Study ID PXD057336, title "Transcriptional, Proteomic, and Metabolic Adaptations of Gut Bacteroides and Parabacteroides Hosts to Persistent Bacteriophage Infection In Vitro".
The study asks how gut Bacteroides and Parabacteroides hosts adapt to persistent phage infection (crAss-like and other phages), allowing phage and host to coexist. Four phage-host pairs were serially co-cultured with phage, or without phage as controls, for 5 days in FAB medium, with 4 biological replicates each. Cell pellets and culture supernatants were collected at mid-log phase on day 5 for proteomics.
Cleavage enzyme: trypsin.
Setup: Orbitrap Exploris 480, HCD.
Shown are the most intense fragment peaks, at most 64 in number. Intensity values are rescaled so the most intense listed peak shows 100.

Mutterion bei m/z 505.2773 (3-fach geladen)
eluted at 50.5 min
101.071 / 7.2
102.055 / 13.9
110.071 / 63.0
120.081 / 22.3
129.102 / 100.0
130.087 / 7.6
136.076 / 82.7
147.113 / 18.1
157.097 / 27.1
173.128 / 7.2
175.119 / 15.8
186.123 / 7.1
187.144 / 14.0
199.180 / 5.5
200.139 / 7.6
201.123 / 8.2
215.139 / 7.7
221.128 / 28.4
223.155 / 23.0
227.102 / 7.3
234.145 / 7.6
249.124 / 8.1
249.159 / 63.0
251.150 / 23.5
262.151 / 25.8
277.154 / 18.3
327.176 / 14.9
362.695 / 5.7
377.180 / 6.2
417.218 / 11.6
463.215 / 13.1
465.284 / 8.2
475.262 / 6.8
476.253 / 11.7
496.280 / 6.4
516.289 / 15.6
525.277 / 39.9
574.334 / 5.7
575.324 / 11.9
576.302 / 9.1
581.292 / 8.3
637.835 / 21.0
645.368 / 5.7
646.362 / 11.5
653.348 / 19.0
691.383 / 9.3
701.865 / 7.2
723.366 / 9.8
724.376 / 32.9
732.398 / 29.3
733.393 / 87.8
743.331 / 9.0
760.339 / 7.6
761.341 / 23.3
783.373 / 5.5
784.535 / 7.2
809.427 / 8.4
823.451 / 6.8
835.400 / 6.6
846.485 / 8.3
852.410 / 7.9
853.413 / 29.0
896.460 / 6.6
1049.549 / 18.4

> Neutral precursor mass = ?
Take the m/z, subtract 1.00728, multiply what remains by 3, and you get 1512.810 Da.

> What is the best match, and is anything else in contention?
1. HLTIPEVAHVNQR - 99%

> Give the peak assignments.
175.119 y1; 417.218 y3; 516.289 y4; 653.348 y5; 327.176 y5^2; 724.376 y6; 362.695 y6^2; 823.451 y7; 1049.549 y9; 525.277 y9^2; 251.150 b2; 465.284 b4; 691.383 b6; 223.155 a2; 101.071 imm. Q; 102.055 imm. E; 110.071 imm. H
Probably mixed in: YLSAVVNSR (2+), giving 262.151 y2; 277.154 b2; 475.262 y4; 574.334 y5; 645.368 y6; 732.398 y7